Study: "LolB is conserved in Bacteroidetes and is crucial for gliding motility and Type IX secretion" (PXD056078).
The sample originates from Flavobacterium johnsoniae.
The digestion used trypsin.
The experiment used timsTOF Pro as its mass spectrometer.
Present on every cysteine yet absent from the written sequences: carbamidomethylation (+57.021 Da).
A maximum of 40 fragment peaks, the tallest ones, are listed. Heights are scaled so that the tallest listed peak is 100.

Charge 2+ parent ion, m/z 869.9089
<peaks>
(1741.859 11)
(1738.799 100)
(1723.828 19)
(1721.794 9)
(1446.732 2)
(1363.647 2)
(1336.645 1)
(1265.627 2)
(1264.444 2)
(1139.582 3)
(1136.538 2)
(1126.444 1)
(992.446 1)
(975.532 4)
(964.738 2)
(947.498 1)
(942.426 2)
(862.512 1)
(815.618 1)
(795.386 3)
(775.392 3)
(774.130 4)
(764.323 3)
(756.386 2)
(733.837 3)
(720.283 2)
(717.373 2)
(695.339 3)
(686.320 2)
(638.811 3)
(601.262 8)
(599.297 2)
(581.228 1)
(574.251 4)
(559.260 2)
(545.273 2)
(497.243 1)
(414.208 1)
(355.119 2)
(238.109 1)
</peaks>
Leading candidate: FMANHYLSWNVSNR [probable, 90%]
Monoisotopic mass: 1737.8046 Da
Error: -0.8 ppm
Intensity explained: 8%
Bond coverage: 5 of 13
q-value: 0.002
Protein: Protein involved in gliding motility RemB (SAMN05444388_101257, A0A1M5G520)
Observed mass: 1737.803 Da
Order not fixed by the main ion series: F1-A3, N4-H5, L7-S8, W9-V11, S12-R14
Annotation: 775.392 [y6] | 695.339 [y11++] | 601.262 [b5] | 764.323 [b6 +Y] | 1363.647 [b11]